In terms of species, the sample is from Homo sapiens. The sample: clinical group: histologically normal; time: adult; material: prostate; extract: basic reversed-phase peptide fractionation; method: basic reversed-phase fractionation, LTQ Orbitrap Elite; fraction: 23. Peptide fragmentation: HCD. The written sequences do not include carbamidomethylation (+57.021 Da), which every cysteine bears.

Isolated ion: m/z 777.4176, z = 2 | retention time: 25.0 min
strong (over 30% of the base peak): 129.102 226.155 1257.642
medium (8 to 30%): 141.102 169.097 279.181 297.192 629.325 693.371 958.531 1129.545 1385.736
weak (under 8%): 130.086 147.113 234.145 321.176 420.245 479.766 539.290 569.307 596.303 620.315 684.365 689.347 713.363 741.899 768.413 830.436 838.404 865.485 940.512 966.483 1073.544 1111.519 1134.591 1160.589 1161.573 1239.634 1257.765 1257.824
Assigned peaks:
129.102: y(1)-H2O
130.086: y(1)-NH3
141.102: a(2)
147.113: y(1)
169.097: b(2)
226.155: internal PK
234.145: y(2)
279.181: b(3)-H2O
297.192: b(3)
321.176: y(3)
420.245: y(4)
479.766: y(9)^2
569.307: internal PSDLR
596.303: b(6)
620.315: y(12)-H2O^2
629.325: y(12)^2
684.365: y(13)-H2O^2
689.347: y(7)
693.371: y(13)^2
741.899: y(14)^2
768.413: prec-H2O^2
865.485: b(8)
940.512: y(9)-H2O
958.531: y(9)
1134.591: b(11)
1160.589: y(11)
1239.634: y(12)-H2O
1257.642: y(12)
1385.736: y(13)
Possible peptides:
  APKPSDLRPGDVSSK (99%)
Modifications: none
Backbone bonds with an ion: 10 of 14
Measured neutral mass: 1552.821 Da
Stretches of unproven order: S5-D6, L7-R8, P9-D11